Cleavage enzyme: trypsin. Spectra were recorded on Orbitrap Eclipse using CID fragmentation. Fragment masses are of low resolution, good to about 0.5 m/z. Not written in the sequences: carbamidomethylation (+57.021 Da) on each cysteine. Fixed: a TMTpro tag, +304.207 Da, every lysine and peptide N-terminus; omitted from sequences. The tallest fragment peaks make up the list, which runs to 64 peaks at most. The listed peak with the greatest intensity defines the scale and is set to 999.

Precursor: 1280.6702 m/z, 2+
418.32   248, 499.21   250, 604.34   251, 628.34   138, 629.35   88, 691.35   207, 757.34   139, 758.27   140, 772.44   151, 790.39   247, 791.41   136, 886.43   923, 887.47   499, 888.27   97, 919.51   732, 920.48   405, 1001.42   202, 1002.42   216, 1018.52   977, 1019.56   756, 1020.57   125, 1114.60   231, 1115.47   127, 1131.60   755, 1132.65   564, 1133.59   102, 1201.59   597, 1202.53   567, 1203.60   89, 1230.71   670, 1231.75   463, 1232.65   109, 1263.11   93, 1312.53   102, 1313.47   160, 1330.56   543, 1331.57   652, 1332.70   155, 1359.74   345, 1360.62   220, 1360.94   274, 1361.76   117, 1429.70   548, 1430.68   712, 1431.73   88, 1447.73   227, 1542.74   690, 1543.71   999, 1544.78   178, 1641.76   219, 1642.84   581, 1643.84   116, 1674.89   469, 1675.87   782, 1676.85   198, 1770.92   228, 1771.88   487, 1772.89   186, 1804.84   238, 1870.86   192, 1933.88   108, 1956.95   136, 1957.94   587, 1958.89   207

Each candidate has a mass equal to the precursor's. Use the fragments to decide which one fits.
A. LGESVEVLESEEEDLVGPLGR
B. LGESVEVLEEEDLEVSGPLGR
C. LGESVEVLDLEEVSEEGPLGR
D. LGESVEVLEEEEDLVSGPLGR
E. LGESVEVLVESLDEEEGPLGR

E
Tally of matched b and y ions: 14 for A, 14 for B, 18 for C, 14 for D and 23 for E.

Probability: 99%
Ion assignments:
| m/z | ion |
|---|---|
| 499.21 | y5 |
| 628.34 | y6 |
| 757.34 | y7 |
| 886.43 | y8 |
| 1001.42 | y9 |
| 1114.60 | y10 |
| 1201.59 | y11 |
| 1330.56 | y12 |
| 1429.70 | y13 |
| 1542.74 | y14 |
| 1641.76 | y15 |
| 1770.92 | y16 |
| 1956.95 | y18 |
| 418.32 | b1 |
| 604.34 | b3 |
| 691.35 | b4 |
| 790.39 | b5 |
| 919.51 | b6 |
| 1018.52 | b7 |
| 1131.60 | b8 |
| 1230.71 | b9 |
| 1359.74 | b10 |
| 1674.89 | b13 |
| 1312.53 | y12-H2O |
| 1313.47 | y12-NH3 |
| 772.44 | b5-H2O |
| 791.41 | b5 13C |
| 887.47 | y8 13C |
| 920.48 | b6 13C |
| 1019.56 | b7 13C |
| 1115.47 | y10 13C |
| 1132.65 | b8 13C |
| 1202.53 | y11 13C |
| 1231.75 | b9 13C |
| 1360.62 | b10 13C |